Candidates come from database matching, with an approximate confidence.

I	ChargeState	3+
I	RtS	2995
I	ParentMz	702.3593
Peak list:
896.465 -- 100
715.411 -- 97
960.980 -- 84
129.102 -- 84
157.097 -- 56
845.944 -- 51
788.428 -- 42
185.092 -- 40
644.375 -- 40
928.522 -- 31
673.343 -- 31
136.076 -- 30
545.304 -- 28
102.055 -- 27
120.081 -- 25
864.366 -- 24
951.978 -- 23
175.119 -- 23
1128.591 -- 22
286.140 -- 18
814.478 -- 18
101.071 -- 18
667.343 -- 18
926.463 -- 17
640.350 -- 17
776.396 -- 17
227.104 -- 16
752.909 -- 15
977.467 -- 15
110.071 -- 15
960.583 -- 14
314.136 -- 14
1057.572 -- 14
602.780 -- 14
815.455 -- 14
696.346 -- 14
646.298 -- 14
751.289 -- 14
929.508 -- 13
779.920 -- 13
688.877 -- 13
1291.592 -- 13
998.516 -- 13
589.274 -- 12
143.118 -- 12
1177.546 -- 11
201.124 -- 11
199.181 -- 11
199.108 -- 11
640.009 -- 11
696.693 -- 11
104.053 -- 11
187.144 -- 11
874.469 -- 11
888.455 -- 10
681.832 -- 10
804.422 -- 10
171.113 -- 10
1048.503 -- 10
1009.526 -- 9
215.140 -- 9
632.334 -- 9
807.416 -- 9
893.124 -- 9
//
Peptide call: no peptide assigned

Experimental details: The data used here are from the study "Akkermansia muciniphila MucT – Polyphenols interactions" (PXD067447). The sample comes from Akkermansia muciniphila ATCC BAA-835. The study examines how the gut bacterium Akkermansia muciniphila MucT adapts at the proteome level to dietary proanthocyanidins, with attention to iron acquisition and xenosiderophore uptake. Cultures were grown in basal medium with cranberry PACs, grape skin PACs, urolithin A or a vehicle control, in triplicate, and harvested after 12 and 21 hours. The digestion used trypsin. MS2 spectra: HCD, acquired on Orbitrap Exploris 480.